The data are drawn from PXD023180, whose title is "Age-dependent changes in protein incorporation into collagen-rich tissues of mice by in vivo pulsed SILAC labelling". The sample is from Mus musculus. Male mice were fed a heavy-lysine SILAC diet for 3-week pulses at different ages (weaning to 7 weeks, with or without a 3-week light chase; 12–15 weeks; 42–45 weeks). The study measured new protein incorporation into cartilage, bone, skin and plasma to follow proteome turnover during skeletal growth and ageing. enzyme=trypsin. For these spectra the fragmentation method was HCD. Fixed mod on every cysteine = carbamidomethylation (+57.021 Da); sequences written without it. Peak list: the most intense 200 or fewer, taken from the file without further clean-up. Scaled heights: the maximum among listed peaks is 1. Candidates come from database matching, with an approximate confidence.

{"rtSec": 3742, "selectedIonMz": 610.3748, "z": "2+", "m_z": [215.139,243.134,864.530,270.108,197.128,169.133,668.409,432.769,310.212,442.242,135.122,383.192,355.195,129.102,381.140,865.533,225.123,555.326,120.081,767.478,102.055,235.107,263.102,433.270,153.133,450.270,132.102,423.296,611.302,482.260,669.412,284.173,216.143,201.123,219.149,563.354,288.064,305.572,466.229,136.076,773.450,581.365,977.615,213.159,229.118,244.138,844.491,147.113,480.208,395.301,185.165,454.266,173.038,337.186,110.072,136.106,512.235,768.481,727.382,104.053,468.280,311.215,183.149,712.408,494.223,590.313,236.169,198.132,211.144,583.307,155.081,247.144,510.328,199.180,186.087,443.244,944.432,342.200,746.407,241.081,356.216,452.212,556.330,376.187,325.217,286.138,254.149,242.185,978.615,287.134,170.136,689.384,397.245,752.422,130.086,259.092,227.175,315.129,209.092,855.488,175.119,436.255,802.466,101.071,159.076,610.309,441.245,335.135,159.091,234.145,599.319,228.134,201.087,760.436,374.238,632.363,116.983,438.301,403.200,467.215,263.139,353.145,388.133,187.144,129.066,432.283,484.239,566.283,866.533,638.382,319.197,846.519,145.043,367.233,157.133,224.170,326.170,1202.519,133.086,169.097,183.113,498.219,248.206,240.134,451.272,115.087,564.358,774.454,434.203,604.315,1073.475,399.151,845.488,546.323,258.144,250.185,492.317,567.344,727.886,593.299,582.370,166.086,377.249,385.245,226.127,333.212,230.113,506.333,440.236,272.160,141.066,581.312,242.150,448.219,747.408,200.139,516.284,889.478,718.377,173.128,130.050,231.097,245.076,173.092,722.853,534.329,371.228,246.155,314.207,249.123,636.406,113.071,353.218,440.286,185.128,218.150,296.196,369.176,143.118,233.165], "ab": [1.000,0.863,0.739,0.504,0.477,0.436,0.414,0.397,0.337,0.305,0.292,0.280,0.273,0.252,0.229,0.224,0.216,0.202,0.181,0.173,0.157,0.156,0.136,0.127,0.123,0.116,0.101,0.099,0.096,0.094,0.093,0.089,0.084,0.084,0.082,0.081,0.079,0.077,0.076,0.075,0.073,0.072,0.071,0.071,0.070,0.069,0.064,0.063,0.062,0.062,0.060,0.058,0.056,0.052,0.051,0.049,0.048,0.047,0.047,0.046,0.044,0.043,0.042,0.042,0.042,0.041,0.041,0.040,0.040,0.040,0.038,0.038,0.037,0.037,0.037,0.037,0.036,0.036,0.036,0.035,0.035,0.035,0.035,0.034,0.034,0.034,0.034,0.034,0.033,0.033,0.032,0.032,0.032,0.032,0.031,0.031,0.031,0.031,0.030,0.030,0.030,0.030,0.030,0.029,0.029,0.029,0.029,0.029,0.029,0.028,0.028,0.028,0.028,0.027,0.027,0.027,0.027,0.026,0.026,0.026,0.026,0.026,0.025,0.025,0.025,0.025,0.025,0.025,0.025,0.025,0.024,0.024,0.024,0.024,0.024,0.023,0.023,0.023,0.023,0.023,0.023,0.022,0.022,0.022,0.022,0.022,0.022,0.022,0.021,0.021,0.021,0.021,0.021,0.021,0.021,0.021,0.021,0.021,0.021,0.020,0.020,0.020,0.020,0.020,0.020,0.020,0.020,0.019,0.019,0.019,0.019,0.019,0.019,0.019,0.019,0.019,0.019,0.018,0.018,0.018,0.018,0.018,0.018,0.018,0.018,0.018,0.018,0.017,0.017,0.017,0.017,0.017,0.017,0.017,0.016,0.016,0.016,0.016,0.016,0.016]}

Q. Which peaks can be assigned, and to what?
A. 153.133 [y1]; 284.173 [y2]; 442.242 [y4]; 555.326 [y5]; 668.409 [y6]; 767.478 [y7]; 864.530 [y8]; 432.769 [y8++]; 977.615 [y9]; 243.134 [b2]; 356.216 [b3]; 135.122 [y1-H2O]; 136.106 [y1-NH3]; 846.519 [y8-H2O]; 225.123 [b2-H2O]; 534.329 [b5-H2O]; 102.055 [a1]; 215.139 [a2]; 141.066 [internal SA-H2O]; 159.076 [internal SA]; 169.133 [internal PV-CO]; 173.128 [internal IS-CO]; 183.113 [internal IS-H2O]; 183.149 [internal LP-CO]; 185.165 [internal VL-CO]; 197.128 [internal PV]; 199.180 [internal LL-CO]; 201.123 [internal IS]; 211.144 [internal LP]; 213.159 [internal VL]; 227.175 [internal LL]; 254.149 [internal ISA-H2O]; 272.160 [internal ISA]; 296.196 [internal LIS-H2O]; 310.212 [internal LPV]; 314.207 [internal LIS]; 385.245 [internal LISA]; 403.200 [internal ISAM]; 423.296 [internal LLPV]; 510.328 [internal PVLIS]; 581.365 [internal PVLISA]; 104.053 [immonium M]; 170.136 [internal PV-CO 13C]; 198.132 [internal PV 13C]; 216.143 [a2 13C]; 226.127 [b2-H2O 13C]; 244.138 [b2 13C]; 311.215 [internal LPV 13C]; 433.270 [y8++ 13C]; 443.244 [y4 13C]; 556.330 [y5 13C]; 582.370 [internal PVLISA 13C]; 669.412 [y6 13C]; 768.481 [y7 13C]; 865.533 [y8 13C]; 866.533 [y8 13C2]; 978.615 [y9 13C]

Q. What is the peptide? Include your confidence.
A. ELLPVLISAMK(+6.02)
Conf.: high

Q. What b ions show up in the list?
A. b2 and b3.

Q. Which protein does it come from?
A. Vinculin (Vcl, Q64727), residues 200 to 210.